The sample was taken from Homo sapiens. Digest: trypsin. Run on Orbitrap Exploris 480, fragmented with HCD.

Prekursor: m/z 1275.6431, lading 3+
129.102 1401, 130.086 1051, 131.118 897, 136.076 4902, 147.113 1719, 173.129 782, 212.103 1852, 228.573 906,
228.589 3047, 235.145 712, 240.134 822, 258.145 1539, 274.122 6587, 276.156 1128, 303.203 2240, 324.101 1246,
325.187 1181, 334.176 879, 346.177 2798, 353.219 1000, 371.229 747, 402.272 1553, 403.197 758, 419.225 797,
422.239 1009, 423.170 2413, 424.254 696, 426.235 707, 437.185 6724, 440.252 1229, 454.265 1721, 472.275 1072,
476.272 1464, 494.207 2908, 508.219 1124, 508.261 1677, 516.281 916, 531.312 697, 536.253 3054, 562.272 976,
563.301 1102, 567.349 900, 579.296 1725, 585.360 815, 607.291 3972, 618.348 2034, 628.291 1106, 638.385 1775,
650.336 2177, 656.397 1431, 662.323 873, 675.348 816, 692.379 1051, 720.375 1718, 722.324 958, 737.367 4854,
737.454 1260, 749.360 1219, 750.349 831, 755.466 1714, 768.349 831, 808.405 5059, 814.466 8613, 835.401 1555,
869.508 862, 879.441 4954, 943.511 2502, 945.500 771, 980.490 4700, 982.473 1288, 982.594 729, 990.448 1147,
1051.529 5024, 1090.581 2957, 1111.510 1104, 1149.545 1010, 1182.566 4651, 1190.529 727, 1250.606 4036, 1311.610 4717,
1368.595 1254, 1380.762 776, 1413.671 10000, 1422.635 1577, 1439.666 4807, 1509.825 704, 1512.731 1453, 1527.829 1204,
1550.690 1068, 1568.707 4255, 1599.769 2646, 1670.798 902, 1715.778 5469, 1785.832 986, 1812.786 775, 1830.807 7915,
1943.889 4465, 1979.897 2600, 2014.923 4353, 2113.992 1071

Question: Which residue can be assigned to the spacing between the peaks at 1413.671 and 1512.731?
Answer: The interval measures 99.060 and matches valine (V), residue mass 99.068.

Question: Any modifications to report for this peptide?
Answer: Yes, namely carbamidomethylation on C27.

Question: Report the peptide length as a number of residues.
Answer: Length: 37 residues.

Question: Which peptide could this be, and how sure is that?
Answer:
1) TLSGLLAVGGIDTSIEPNLTSDASVYC(cam)FEPVSEVGVK | very strong, 99%

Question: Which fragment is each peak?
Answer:
- 129.102: y_1-H2O
- 130.086: y_1-NH3
- 136.076: Imm-Y
- 147.113: y_1
- 240.134: internal LSG-H2O
- 258.145: internal LSG
- 303.203: y_3
- 325.187: internal PNL
- 371.229: internal LSGL
- 402.272: y_4
- 423.170: internal VYC(cam)
- 426.235: internal PNLT
- 454.265: b_5-H2O
- 472.275: b_5
- 531.312: y_5
- 567.349: b_6-H2O
- 585.360: b_6
- 618.348: y_6
- 628.291: internal PNLTSD
- 638.385: b_7-H2O
- 656.397: b_7
- 737.454: b_8-H2O
- 755.466: b_8
- 814.466: y_8
- 869.508: b_10
- 943.511: y_9
- 982.594: b_11
- 1090.581: y_10
- 1149.545: y_21^2
- 1250.606: y_11
- 1380.762: b_15-H2O
- 1413.671: y_12
- 1509.825: b_16-H2O
- 1512.731: y_13
- 1527.829: b_16
- 1599.769: y_14
- 1670.798: y_15
- 1785.832: y_16
Likely also present: LC(cam)YVALDFEQEMATAASSSSLEK [z=2] - b_2 274.122, y_2 276.156, b_3 437.185, y_4 476.272, b_4 536.253, y_5 563.301, b_5 607.291, y_6 650.336, b_6 720.375, y_7 737.367, y_8 808.405, b_7 835.401, y_9 879.441, y_10 980.490, b_8 982.473, y_11 1051.529, b_9 1111.510, y_12 1182.566, y_13 1311.610, y_14 1439.666, y_15 1568.707, y_16 1715.778, y_17 1830.807, y_18 1943.889, y_19 2014.923, y_20 2113.992